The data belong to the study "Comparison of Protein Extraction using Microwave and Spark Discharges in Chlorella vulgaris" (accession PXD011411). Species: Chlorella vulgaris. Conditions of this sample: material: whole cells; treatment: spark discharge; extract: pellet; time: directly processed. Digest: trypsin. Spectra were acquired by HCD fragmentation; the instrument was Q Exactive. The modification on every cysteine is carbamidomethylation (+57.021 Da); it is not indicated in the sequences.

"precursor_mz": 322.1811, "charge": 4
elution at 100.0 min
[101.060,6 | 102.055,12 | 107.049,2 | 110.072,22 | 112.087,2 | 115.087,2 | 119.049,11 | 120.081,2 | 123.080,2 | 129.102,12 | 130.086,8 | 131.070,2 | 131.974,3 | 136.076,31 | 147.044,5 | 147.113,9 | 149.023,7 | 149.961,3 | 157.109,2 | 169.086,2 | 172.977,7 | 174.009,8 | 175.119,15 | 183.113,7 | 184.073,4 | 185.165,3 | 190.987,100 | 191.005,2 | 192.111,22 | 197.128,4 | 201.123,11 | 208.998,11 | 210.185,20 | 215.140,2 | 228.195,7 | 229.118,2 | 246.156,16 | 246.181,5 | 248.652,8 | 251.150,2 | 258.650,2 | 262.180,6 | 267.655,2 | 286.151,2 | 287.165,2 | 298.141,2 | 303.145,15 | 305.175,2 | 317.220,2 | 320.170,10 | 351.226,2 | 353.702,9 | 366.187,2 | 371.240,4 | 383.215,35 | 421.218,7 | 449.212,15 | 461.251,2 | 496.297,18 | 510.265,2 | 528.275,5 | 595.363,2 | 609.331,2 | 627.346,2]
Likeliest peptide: YREIEVIHAR, 0.50; alternatively YRELEVIHAR, 0.50
These differ only by I and L, which have the same mass.
Fragment annotation, assuming the first: y1 175.12, y2 246.16, y3 383.22, y3++ 192.11, y4 496.30, y4++ 248.65, y5 595.36, b2 320.17, b3 449.21, y1-H2O 157.11, y3-NH3 366.19, y6-H2O++ 353.70, b2-NH3 303.15, a3 421.22, internal-EV-CO 201.12, internal-EV 229.12, internal-IH 251.15, internal-RE 286.15, internal-REIE 528.28, imm. E 102.06, imm. H 110.07, imm. R-NH3 112.09, imm. Y 136.08